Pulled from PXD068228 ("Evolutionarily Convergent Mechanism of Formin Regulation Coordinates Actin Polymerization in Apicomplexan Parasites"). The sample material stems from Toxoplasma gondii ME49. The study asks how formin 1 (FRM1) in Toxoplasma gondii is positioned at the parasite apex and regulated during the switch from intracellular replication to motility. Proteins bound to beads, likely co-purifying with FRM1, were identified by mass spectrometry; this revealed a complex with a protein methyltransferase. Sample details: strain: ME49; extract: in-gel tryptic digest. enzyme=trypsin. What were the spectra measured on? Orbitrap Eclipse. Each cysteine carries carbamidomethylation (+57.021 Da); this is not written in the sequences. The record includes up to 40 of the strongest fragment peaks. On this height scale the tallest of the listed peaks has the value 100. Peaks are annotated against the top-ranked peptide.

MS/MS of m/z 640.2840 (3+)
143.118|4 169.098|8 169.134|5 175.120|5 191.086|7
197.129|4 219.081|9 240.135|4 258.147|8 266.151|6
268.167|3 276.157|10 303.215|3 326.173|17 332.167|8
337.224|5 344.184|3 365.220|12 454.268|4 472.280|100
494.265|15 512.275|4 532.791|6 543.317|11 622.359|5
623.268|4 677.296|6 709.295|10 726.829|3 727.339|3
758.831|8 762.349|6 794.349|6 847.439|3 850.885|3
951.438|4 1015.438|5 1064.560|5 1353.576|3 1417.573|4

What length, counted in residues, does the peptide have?
16 residues.

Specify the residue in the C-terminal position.
Arginine (R).

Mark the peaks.
175.12 y1+
191.09 a2+
219.08 b2+
268.17 b3-CH4SO+
303.22 y2+
332.17 b3+
623.27 y9++
677.30 y11-CH4SO++
709.30 y11++
726.83 y12-CH4SO++
758.83 y12++
762.35 y13-CH4SO++
794.35 y13++
850.89 y14++
951.44 y7-CH4SO+
1015.44 y7+
1353.58 y11-CH4SO+
1417.57 y11+

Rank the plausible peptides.
  M[Oxidation]ALAVGDTECEFM[Oxidation]EKR (prob. 0.99)

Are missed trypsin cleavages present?
Yes: after K15 (1 in all).